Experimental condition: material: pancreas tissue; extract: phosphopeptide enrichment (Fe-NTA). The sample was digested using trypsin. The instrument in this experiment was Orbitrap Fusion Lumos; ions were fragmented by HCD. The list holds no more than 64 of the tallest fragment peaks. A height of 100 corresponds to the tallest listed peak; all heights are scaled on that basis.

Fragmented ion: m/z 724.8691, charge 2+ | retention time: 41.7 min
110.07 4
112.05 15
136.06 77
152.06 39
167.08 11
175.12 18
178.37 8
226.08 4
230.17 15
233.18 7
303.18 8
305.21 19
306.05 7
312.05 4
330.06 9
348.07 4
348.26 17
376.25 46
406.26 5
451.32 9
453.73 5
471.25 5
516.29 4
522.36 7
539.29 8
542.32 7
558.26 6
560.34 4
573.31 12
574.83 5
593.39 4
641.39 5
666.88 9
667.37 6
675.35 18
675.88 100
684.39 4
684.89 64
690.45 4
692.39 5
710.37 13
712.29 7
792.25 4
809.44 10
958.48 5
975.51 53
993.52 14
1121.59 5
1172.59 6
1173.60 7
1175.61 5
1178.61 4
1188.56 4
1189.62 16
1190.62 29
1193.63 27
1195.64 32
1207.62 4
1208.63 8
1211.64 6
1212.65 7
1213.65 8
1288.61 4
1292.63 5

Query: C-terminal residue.
Arginine, i.e. R.

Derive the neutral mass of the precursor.
1447.724 Da, found by subtracting 1.00728 from the m/z and multiplying the difference by 2.

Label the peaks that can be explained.
110.07  imm H
175.12  y1
305.21  tag ion
348.26  a1
376.25  b1
516.29  y6
539.29  b10-H3PO4++
542.32  b3-H3PO4
573.31  y7
641.39  b4-H3PO4
675.88  precursor-H3PO4++
710.37  y8
809.44  y9
975.51  y11-H3PO4

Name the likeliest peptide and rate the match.
- [TMTpro]-APS[Phospho]VHGGAGGVR (confidence 0.99)

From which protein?
Keratin, type I cytoskeletal 23 (Krt23, Q99PS0), residues 31 to 42.